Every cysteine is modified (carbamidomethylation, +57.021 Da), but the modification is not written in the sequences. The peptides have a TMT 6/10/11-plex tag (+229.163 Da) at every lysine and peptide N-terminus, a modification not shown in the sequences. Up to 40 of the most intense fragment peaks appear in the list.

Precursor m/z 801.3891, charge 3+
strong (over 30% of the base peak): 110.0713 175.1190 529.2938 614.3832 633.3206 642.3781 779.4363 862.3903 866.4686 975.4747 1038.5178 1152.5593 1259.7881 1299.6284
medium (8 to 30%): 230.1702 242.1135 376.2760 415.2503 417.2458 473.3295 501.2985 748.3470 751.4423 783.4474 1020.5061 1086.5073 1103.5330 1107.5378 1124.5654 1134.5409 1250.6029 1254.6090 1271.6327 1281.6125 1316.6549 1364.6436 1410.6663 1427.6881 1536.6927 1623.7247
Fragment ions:
110.0713  imm. H
175.1190  y1
230.1702  whole tag
415.2503  b2
417.2458  y3
501.2985  a3
529.2938  b3
614.3832  a4
633.3206  y5
642.3781  b4
748.3470  y6
751.4423  a5
779.4363  b5
862.3903  y7
866.4686  b6
975.4747  y8
1020.5061  b8-H2O
1038.5178  b8
1086.5073  y9-NH3
1103.5330  y9
1124.5654  a9
1134.5409  b9-H2O
1152.5593  b9
1250.6029  y10
1271.6327  a10
1281.6125  b10-H2O
1299.6284  b10
1364.6436  y11
1410.6663  b11-NH3
1427.6881  b11
1536.6927  y13
1623.7247  y14
Rank 1: ANNLHSGDNFQLNDSEIER
How sure: high, 99%
Calculated mass: 2401.1461 Da; Precursor mass error: -0.3 ppm; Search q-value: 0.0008; Organism: Homo sapiens; Measured neutral mass: 2401.145 Da

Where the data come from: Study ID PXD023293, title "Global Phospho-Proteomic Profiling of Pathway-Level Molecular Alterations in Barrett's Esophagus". Organism of origin: Homo sapiens. The proteins were cleaved with trypsin. Tandem mass spectra were obtained on Q Exactive HF-X. Fragment m/z values are singly charged equivalents where a charge could be assigned, and as recorded otherwise.